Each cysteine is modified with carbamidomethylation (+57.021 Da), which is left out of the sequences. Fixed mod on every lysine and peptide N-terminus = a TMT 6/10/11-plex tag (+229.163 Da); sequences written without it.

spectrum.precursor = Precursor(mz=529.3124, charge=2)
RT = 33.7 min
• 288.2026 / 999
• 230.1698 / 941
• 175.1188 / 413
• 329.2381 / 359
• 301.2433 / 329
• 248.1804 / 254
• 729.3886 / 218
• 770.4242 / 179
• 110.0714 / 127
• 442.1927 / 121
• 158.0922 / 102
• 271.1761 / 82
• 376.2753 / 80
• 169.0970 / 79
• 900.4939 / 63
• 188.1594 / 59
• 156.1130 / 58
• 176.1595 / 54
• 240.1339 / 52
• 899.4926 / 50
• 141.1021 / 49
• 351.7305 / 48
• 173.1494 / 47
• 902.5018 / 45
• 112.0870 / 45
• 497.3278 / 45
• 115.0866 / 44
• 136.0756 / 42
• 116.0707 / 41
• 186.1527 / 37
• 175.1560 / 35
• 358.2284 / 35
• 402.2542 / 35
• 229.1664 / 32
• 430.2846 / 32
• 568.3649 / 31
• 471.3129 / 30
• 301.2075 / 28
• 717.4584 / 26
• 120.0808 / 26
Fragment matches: 175.12 y1 +R, 288.20 y2 +I, 729.39 y7, 329.24 b1 +V, 497.33 b3 +PA, 568.36 b4 +A, 770.42 b6 +SD, 158.09 y1-NH3, 271.18 y2-NH3, 301.24 a1, 141.10 internal PA-CO, 169.10 internal PA, 240.13 internal PAA, 442.19 internal PAASD, 112.09 imm R-NH3, 230.17 whole tag
Hits:
#1 VPAASDIR, 0.98
Calculated mass: 1056.6130 Da | Error: -2.6 ppm | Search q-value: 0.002 | Protein match: Myosin light chain kinase, smooth muscle (MYLK, A0A669DNV4) | Taxon: Oreochromis niloticus | Measured neutral mass: 1056.610 Da | Residues whose order the peaks leave open: P2-A3, S5-D6

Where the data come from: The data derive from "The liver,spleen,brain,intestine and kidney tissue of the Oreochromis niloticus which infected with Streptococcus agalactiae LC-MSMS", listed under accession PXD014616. Source species: Oreochromis niloticus niloticus. Experimental condition: fraction: 10. Protein digestion was performed with trypsin. The instrument in this experiment was Q Exactive; ions were fragmented by HCD.